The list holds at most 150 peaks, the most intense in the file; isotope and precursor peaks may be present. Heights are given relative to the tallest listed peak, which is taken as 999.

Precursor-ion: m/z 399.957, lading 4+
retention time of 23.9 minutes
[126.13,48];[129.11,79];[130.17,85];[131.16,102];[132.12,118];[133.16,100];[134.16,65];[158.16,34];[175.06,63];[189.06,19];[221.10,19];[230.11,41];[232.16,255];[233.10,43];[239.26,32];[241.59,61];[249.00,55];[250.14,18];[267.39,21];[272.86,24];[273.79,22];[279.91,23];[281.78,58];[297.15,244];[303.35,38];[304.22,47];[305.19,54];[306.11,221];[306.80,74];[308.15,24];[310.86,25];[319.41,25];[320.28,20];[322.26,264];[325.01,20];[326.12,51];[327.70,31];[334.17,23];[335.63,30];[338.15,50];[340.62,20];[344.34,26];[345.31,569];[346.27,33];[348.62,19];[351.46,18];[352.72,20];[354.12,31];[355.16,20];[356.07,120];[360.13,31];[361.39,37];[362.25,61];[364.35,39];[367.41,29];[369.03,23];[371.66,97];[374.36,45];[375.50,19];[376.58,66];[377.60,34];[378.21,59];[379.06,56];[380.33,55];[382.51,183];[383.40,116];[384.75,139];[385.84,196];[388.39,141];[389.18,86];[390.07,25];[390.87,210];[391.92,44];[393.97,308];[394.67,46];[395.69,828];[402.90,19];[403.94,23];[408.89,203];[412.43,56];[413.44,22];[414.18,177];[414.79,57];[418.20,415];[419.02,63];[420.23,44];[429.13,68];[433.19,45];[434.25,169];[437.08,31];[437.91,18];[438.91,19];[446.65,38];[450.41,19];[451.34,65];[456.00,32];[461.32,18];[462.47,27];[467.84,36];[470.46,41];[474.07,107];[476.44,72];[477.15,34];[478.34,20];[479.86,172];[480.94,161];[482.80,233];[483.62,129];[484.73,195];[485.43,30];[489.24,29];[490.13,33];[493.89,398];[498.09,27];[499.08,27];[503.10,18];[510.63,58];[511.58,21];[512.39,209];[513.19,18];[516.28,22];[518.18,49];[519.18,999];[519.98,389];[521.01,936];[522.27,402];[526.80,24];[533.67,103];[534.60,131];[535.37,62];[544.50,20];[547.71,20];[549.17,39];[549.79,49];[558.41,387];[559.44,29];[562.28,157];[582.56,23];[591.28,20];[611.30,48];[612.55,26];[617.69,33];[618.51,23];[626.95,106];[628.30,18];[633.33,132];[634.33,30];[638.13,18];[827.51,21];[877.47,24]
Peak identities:
ion	m/z
y1	175.06
y2	232.16
y3	345.31
y5	611.30
y5^2	306.11
y7	827.51
y7^2	414.18
y8^2	482.80
b1	434.25
b2	562.28
b3	633.33
b4^2	385.84
b6^2	493.89
b7^2	558.41
b8^2	626.95
b8^3	418.20
b6-H2O^2	484.73
precursor-H2O^4	395.69
b3+i	634.33
Leading candidate: [+304.2071]-EQAHSEEHLGR, very strong
Modified residues: a TMTpro tag on the N-terminus; Calculated monoisotopic mass: 1595.7977 Da; Explained intensity: 32%; Bond coverage: 9 of 10; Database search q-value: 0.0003; Observed mass: 1595.799 Da

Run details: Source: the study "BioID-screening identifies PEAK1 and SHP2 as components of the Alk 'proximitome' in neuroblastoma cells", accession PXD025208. The sample material stems from Homo sapiens. Experimental condition: strain: neuroblastoma cell line expressing inducible ALK-BirA*; material: cells; extract: streptavidin pull-down of biotinylated proteins. The sample was digested using trypsin. Run on Orbitrap Fusion Lumos, fragmented with CID. Expect fragment mass errors of up to 0.5 m/z.